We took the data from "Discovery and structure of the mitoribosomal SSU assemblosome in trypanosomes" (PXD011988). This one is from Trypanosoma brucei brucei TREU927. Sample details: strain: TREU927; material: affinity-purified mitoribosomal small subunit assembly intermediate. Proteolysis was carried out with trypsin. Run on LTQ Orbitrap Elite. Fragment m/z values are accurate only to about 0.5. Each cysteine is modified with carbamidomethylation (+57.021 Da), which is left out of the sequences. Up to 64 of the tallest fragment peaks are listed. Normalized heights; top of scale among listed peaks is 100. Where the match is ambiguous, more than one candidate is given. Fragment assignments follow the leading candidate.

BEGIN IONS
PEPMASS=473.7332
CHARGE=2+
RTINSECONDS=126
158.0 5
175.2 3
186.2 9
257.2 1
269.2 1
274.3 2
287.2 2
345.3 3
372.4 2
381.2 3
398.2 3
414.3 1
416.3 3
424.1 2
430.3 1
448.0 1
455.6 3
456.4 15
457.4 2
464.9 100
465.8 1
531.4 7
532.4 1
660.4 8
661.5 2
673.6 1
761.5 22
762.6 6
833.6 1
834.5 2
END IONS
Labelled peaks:
* 175.2 = y1+
* 186.2 = b2+
* 274.3 = y2+
* 287.2 = b3+
* 345.3 = y3+
* 381.2 = y7++
* 398.2 = b4-H2O+
* 464.9 = precursor-H2O++
* 660.4 = y6+
* 661.5 = y6+ isotope
* 761.5 = y7+
* 762.6 = y7+ isotope
Candidate peptides:
1. NATEDAAVR 0.99
Modified residues: none; Formula: C37H63N13O16; Calculated monoisotopic mass: 945.4516 Da; Error: +0.3 ppm; Intensity explained: 76%; Backbone bonds with an ion: 5 of 8; Taxon: Trypanosoma brucei; Measured neutral mass: 945.452 Da